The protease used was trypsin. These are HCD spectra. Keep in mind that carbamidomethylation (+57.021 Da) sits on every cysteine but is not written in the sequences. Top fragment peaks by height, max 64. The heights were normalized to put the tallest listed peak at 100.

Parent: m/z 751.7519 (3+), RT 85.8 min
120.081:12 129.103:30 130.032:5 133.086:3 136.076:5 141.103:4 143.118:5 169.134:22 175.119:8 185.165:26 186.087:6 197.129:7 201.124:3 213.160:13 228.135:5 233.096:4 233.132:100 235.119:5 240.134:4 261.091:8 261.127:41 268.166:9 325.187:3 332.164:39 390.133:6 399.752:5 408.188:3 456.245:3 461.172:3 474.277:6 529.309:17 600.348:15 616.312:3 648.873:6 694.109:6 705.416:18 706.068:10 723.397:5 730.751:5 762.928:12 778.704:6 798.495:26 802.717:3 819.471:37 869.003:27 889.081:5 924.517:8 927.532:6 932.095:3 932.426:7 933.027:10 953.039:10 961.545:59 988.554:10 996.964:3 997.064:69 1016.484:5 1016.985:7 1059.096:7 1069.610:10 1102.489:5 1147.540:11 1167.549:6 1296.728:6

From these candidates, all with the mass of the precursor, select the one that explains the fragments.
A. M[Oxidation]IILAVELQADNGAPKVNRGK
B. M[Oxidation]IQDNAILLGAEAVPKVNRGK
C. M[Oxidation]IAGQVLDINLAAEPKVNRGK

It's C: M[Oxidation]IAGQVLDINLAAEPKVNRGK. Compare the matched b and y ions: 5 for A, 6 for B and 17 for C.

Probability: 99%
Annotated peaks:
474.28	y4
798.50	y7 +PKV
399.75	y7++
927.53	y8 +E
1069.61	y10 +AA
1296.73	y12 +NL
648.87	y12++
705.42	y13++ +I
762.93	y14++ +D
819.47	y15++ +L
869.00	y16++ +V
933.03	y17++ +Q
961.55	y18++ +G
997.06	y19++ +A
261.13	b2 +M[Oxidation]I
332.16	b3 +A
616.31	b6 +GQV
129.10	y1-H2O
924.52	y17-NH3++
953.04	y18-NH3++
988.55	y19-NH3++
197.13	b2-CH4SO
268.17	b3-CH4SO
325.19	b4-CH4SO
233.13	a2
185.17	internal VL-CO
186.09	internal GQ
213.16	internal VL
228.14	internal QV
456.25	internal QVLD